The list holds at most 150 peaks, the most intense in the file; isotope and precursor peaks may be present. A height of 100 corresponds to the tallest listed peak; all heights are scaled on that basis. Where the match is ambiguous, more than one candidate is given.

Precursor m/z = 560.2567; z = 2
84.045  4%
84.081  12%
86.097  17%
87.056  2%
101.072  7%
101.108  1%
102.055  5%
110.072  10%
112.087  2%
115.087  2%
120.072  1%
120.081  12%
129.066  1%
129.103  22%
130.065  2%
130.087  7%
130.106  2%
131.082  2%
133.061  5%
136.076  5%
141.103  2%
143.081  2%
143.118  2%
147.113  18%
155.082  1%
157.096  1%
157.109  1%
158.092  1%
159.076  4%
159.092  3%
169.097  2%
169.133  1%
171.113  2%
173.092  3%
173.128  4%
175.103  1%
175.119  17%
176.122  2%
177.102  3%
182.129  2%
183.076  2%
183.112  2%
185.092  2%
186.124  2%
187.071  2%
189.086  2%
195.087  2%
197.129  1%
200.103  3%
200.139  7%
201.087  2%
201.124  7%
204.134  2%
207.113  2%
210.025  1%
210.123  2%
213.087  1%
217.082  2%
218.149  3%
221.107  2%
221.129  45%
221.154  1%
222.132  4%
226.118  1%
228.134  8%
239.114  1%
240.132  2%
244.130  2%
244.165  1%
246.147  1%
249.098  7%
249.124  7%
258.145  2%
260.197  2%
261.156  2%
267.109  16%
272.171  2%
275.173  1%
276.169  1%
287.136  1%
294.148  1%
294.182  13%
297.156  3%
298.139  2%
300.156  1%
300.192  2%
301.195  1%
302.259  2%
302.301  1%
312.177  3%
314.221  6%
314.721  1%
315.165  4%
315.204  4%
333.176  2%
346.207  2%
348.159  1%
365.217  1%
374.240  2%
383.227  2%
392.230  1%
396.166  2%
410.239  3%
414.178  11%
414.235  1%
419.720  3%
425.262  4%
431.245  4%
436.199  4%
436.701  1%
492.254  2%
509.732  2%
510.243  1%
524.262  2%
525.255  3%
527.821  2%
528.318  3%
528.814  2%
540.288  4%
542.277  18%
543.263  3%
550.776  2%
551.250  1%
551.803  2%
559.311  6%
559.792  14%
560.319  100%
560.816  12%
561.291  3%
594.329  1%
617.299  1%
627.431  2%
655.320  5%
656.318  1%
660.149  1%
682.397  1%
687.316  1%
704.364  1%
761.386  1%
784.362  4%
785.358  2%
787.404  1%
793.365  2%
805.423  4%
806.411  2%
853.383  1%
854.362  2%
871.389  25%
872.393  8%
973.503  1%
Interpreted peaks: 175.12 -> y1, 312.18 -> y2, 425.26 -> y3, 540.29 -> y4, 655.32 -> y5, 784.36 -> y6, 871.39 -> y7, 436.20 -> y7^2+, 509.73 -> y8^2+, 249.12 -> b2, 157.11 -> y1-H2O, 158.09 -> y1-NH3, 853.38 -> y7-H2O, 854.36 -> y7-NH3, 221.13 -> a2, 551.25 -> precursor-H2O^2+, 84.05 -> immonium E-H2O, 86.10 -> immonium L/I, 102.06 -> immonium E, 110.07 -> immonium H, 112.09 -> immonium R-NH3, 120.08 -> immonium F, 176.12 -> y1 isotope, 222.13 -> a2 isotope, 436.70 -> y7^2+ isotope, 656.32 -> y5 isotope, 872.39 -> y7 isotope
Plausible peptides:
  TFSEDDIHR [0.99]
Modifications: none; Theoretical neutral mass: 1118.4993 Da; Precursor mass error: -0.4 ppm; Share of listed intensity explained: 28%; Bond coverage: 8 of 8; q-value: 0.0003; Source protein: RNA-binding protein (Esi_0040_0126, D7G0F3); Position in protein: 142-150; Species: Ectocarpus siliculosus; Order not shown by the fragments: none

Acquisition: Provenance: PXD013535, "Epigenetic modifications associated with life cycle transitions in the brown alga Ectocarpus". Source organism: Ectocarpus siliculosus. Recorded for this sample: strain: Ec32; material: histones from isolated nuclei; extract: acid-extracted histones, SDS-PAGE gel band, protease digest. Digestion enzyme: trypsin. Spectra from Q Exactive HF-X, fragmentation method HCD.